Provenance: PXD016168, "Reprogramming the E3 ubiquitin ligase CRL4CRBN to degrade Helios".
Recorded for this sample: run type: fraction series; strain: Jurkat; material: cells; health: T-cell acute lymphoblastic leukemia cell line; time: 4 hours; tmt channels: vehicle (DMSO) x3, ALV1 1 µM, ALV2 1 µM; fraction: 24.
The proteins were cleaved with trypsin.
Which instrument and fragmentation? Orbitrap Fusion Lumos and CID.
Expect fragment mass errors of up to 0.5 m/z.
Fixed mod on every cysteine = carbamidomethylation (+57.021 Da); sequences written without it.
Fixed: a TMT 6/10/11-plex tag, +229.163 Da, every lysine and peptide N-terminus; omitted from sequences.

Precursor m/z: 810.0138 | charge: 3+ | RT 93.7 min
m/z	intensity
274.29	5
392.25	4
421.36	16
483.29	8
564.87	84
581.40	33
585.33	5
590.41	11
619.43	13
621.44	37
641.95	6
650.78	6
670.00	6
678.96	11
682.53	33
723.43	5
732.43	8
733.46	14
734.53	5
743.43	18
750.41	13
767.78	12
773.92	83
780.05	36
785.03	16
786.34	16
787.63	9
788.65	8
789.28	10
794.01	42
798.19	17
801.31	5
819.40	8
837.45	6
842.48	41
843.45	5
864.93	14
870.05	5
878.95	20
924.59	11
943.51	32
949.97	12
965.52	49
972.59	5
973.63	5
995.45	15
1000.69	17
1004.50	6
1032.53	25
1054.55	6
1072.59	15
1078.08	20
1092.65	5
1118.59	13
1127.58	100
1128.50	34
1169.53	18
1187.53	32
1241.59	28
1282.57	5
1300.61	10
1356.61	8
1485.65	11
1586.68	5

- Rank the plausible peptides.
  1) CAECSQYLDETCTCFVR - confident

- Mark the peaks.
  1127.58 is b16^2; 564.87 is b7^2; 965.52 is b6; 794.01 is b11^2; 842.48 is y6; 621.44 is b8^2; 682.53 is y5; 581.40 is y4; 943.51 is y7; 1187.53 is y9; 1241.59 is b8; 1078.08 is b15^2; 1169.53 is y9-H2O; 743.43 is b10^2; 785.03 is b11-H2O^2; 421.36 is y3; 995.45 is b14-H2O^2; 1072.59 is y8; 864.93 is b12-H2O^2; 750.41 is b4; 1118.59 is b16-H2O^2; 924.59 is b13^2; 590.41 is b3; 678.96 is b9^2; 1485.65 is b10; 1300.61 is y10; 787.63 is y12-H2O^2; 732.43 is y11^2 or b4-H2O; 1356.61 is b9; 819.40 is b5-H2O; 483.29 is b6^2; 837.45 is b5; 1004.50 is b14^2; 1054.55 is y8-H2O; 650.78 is y10^2; 641.95 is y10-H2O^2; 670.00 is b9-H2O^2; 274.29 is y2; 1282.57 is y10-H2O; 585.33 is y9-H2O^2; 723.43 is y11-H2O^2; 843.45 is y6 M+1; 1586.68 is b11

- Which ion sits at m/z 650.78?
  The peak at m/z 650.78 is the ion y10^2, which here means the last 10 residues (LDETCTCFVR), charge 2+.